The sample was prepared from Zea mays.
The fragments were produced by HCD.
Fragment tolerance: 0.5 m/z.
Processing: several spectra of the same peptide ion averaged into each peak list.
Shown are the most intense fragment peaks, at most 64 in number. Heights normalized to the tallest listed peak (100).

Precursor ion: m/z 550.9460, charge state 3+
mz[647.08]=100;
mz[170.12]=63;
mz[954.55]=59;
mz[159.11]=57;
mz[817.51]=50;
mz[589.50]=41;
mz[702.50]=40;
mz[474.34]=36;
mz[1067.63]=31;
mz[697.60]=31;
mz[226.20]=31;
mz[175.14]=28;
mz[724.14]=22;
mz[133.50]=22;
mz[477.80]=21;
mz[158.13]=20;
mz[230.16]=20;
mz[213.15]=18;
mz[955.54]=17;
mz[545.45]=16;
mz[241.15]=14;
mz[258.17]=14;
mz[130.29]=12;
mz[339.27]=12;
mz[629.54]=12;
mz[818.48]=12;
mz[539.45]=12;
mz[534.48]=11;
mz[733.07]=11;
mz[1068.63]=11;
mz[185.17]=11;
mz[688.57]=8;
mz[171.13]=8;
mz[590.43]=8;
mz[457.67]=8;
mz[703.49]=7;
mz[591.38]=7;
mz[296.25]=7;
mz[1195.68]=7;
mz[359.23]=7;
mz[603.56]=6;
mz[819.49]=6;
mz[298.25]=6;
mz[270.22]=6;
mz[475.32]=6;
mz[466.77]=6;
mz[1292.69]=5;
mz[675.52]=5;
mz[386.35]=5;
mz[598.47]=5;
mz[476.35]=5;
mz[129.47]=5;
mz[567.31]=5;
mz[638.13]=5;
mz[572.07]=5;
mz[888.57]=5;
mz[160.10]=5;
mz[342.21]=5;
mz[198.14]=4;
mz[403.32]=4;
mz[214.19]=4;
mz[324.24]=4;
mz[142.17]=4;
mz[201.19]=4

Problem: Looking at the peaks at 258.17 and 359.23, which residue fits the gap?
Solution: The gap is 101.06, which matches threonine (T), residue mass 101.05.

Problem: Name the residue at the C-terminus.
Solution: R = arginine.

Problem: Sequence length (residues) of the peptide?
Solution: The peptide is 14 residues long.

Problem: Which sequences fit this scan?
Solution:
1) WATPQLHDIDALDR [very strong, 99%]

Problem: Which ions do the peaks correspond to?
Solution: 158.13 y1-NH3, 159.11 immonium W, 175.14 y1, 230.16 a2, 241.15 b2-NH3, 258.17 b2, 359.23 b3, 386.35 y3-NH3, 403.32 y3, 474.34 y4, 477.80 y8++, 534.48 y9++, 567.31 b5-NH3, 589.50 b10++ or y5, 598.47 y10++, 647.08 y11++, 688.57 y12-H2O++, 697.60 y12++, 702.50 y6, 703.49 y6 isotope, 724.14 y13-H2O++, 733.07 y13++, 817.51 y7, 818.48 y7 isotope, 954.55 y8, 955.54 y8 isotope, 1067.63 y9, 1068.63 y9 isotope, 1195.68 y10, 1292.69 y11

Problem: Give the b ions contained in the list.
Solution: b2 and b3.

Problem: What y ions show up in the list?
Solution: y1, y3, y4, y6, y7, y8, y9, y10, y11, y12 and y13.

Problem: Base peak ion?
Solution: The peak at m/z 647.08 comes from y11++, that is, the last 11 residues (PQLHDIDALDR), charge 2+.